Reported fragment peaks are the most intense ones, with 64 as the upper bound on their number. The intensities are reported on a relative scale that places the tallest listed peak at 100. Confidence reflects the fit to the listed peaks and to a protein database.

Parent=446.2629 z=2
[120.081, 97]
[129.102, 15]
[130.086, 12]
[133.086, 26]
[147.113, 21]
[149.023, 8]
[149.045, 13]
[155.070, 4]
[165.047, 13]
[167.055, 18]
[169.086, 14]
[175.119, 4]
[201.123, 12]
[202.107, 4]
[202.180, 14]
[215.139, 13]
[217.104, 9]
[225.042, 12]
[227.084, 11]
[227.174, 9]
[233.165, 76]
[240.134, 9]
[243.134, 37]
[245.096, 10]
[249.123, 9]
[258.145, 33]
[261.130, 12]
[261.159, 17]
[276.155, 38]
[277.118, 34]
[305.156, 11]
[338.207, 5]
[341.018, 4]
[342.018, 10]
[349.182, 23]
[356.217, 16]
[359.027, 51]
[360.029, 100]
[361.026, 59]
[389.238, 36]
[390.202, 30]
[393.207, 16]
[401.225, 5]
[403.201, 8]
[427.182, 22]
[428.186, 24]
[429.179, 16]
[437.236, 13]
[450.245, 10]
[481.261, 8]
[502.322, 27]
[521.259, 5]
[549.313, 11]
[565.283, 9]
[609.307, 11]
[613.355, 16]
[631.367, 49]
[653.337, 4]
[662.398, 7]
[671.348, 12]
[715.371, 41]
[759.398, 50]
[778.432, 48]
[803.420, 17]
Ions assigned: 147.113 y1+ +K | 276.155 y2+ +E | 389.238 y3+ +L | 502.322 y4+ +L | 631.367 y5+ +E | 778.432 y6+ +F | 261.159 b2+ +LF | 390.202 b3+ +E | 129.102 y1-H2O+ | 130.086 y1-NH3+ | 258.145 y2-H2O+ | 613.355 y5-H2O+ | 233.165 a2+ | 338.207 ELL-H2O internal | 356.217 ELL internal | 120.081 immonium F
Top candidate: LFELLEK
Posterior probability: 70%
Lower-ranked matches: IFEILEK (prob. 30%)
Measured neutral mass: 890.511 Da

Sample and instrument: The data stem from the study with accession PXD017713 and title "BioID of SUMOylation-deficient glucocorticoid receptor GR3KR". Sample origin: Homo sapiens. Recorded for this sample: strain: Flp-In 293 T-REx; material: cells; genotype: BirA*-GR3KR SUMOylation-deficient glucocorticoid receptor (K277,293,703R), tetracycline-inducible; treatment: vehicle (ethanol); time: 6 h; extract: Strep-Tactin biotin pull-down. The digest was prepared with trypsin. Setup: LTQ Orbitrap Elite, HCD.